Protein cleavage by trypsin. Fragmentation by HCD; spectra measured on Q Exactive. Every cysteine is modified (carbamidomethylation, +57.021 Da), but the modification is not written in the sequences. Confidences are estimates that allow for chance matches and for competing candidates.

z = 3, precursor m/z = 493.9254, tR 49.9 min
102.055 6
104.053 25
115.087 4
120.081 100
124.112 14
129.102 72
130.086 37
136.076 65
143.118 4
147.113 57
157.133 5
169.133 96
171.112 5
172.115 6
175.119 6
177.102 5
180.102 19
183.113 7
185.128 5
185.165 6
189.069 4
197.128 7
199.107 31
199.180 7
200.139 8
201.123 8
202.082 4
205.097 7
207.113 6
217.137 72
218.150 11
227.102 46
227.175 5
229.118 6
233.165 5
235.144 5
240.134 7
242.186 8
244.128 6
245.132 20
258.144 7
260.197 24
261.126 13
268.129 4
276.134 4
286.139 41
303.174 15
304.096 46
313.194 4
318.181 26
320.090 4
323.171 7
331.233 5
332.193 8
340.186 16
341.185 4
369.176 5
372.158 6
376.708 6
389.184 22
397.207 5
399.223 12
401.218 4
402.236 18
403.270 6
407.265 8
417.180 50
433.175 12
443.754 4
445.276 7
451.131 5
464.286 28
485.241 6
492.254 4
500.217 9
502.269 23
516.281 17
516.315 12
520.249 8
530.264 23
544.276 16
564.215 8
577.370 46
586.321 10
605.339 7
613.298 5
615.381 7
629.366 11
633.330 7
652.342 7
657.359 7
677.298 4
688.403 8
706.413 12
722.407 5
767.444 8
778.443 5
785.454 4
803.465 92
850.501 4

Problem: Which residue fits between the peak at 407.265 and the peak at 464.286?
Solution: The difference is 57.021, which corresponds to glycine (G), residue mass 57.021.

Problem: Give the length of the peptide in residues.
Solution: Residues: 13.

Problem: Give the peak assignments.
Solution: 147.113 [y1 +K], 260.197 [y2 +L], 407.265 [y3 +F], 464.286 [y4 +G], 577.370 [y5 +L], 706.413 [y6 +E], 803.465 [y7 +P], 402.236 [y7++], 245.132 [b2 +IM], 417.180 [b4 +GD], 530.264 [b5 +L], 677.298 [b6 +M(ox)], 129.102 [y1-H2O], 130.086 [y1-NH3], 242.186 [y2-H2O], 688.403 [y6-H2O], 785.454 [y7-H2O], 613.298 [b6-CH4SO], 217.137 [a2], 389.184 [a4], 502.269 [a5], 286.139 [internal-GDL], 304.096 [internal-MGD], 318.181 [internal-LGF], 340.186 [internal-PEL], 397.207 [internal-PELG], 433.175 [internal-GDLM(ox)], 544.276 [internal-PELGF], 657.359 [internal-PELGFL], 102.055 [immonium E], 104.053 [immonium M], 120.081 [immonium F]

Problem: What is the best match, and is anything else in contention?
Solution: IMGDLM(ox)PELGFLK
Match confidence: fairly confident
Probable second peptide in the scan: NSGIFAIYVAIGQK/3 at m/z 494.28, with 202.082 [b2], 332.193 [y3], 445.276 [y4], 516.315 [y5], 615.381 [y6], 778.443 [y7]